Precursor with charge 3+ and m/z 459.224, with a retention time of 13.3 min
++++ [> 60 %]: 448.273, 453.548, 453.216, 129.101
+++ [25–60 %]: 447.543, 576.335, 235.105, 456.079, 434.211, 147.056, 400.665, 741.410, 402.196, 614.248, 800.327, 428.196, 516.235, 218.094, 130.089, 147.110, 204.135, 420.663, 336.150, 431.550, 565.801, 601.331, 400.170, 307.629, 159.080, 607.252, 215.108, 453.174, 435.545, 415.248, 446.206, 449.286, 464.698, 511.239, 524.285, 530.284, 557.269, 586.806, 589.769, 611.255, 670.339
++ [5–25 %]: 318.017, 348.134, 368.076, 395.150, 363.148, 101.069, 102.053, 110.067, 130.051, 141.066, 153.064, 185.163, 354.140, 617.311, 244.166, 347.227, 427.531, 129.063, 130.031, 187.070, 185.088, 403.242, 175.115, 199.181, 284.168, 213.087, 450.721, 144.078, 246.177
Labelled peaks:
- y1+ +K, 147.110
- y2+ +V, 246.177
- y3+ +T, 347.227
- y4+ +T, 448.273
- y5+ +Q, 576.335
- y9++, 557.269
- b5+, 614.248
- b5++, 307.629
- b6+ +E(cam), 800.327
- b6++, 400.665
- b7++ +Q, 464.698
- y1-H2O+, 129.101
- a2+, 235.105
- precursor-H2O+++, 453.216
- precursor-NH3+++, 453.548
- Q immonium, 101.069
Best match: DFHVDE(cam)QTTVK (prob. 0.75) or DFH(cam)VDEQTTVK (prob. 0.05)
The doubt is over which residue is modified.
Source protein: Alpha-1-antiproteinase (SERPINA1, P34955)
Location: 229-239
Species: Bos taurus
Neutral mass: 1374.650 Da

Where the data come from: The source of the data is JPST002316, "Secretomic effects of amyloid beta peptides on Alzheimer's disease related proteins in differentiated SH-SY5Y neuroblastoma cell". Species of origin: Homo sapiens. Recorded for this sample: strain: SH-SY5Y; material: culture medium (secretome); differentiation: retinoic acid and BDNF; dose: 100 µg/mL; medium: DMEM with 10% FBS; method: nanoLC ZenoTOF 7600 DDA. Digestion was done with trypsin. Fragmentation technique: HCD.